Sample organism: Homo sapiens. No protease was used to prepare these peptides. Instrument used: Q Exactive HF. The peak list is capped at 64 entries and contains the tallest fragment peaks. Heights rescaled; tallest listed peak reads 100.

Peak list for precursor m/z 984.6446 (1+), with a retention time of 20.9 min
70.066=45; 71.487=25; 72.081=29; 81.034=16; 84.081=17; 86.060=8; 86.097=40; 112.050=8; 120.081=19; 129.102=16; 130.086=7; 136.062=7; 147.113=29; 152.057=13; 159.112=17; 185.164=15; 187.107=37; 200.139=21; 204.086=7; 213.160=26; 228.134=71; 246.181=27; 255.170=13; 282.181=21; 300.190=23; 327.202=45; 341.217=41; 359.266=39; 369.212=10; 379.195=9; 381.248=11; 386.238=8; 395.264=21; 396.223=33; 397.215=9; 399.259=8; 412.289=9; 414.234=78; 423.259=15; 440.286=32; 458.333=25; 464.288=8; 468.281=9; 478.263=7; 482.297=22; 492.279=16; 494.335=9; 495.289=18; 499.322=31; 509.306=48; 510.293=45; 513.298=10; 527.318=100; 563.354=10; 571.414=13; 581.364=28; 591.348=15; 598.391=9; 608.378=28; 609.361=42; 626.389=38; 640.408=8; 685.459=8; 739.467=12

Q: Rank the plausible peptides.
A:
1) SVLNLVIVK: very strong, 99%

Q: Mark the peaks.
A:
- imm. V, 72.081
- imm. K-NH3, 84.081
- imm. L/I, 86.097
- y1-H2O, 129.102
- y1, 147.113
- a2, 159.112
- internal VL-CO, 185.164
- b2, 187.107
- internal LN-CO, 200.139
- internal VL, 213.160
- internal LN, 228.134
- y2, 246.181
- b3, 300.190
- internal VLN, 327.202
- internal LNL, 341.217
- y3, 359.266
- a4, 386.238
- b4-H2O, 396.223
- b4, 414.234
- internal VLNL, 440.286
- y4, 458.333
- a5, 499.322
- b5-H2O, 509.306
- b5-NH3, 510.293
- b5, 527.318
- y5, 571.414
- a6, 598.391
- b6-H2O, 608.378
- b6-NH3, 609.361
- b6, 626.389
- y6, 685.459
- b7, 739.467

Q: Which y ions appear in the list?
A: y1, y2, y3, y4, y5 and y6.

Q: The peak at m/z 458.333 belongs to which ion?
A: The ion at m/z 458.333 is y4, corresponding to the last 4 residues (VIVK), charge 1+.